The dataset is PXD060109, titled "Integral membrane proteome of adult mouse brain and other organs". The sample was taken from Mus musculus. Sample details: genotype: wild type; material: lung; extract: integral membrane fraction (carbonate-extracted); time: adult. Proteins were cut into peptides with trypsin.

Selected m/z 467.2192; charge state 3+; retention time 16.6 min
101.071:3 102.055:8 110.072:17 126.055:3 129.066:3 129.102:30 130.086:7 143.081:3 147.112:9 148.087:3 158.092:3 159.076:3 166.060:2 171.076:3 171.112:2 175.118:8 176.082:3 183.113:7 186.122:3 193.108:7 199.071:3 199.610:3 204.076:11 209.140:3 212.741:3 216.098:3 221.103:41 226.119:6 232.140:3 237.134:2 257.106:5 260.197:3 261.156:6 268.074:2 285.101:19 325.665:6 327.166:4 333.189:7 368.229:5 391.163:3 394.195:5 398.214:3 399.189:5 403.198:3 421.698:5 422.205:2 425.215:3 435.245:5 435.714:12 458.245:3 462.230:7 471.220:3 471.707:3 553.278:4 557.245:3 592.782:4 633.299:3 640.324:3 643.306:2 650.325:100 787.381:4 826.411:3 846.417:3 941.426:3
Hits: {"NTDKN(deam)GEELHGGK": "probable"}
Formula: C56H90N18O24 | Calculated monoisotopic mass: 1398.6375 Da | Intensity explained: 23% | Protein: Vacuolar protein sorting-associated protein 35 (Vps35, Q9EQH3) | Residues: 682-694
Peaks accounted for: [(102.055, "Imm-E"), (110.072, "Imm-H"), (129.102, "y1-H2O"), (130.086, "y1-NH3"), (147.112, "y1"), (186.122, "y2-H2O"), (199.071, "b2-NH3"), (199.610, "y4++"), (216.098, "b2"), (261.156, "y3"), (398.214, "y4"), (471.220, "y9++"), (592.782, "y11++"), (643.306, "y12++"), (826.411, "y8"), (941.426, "y9")]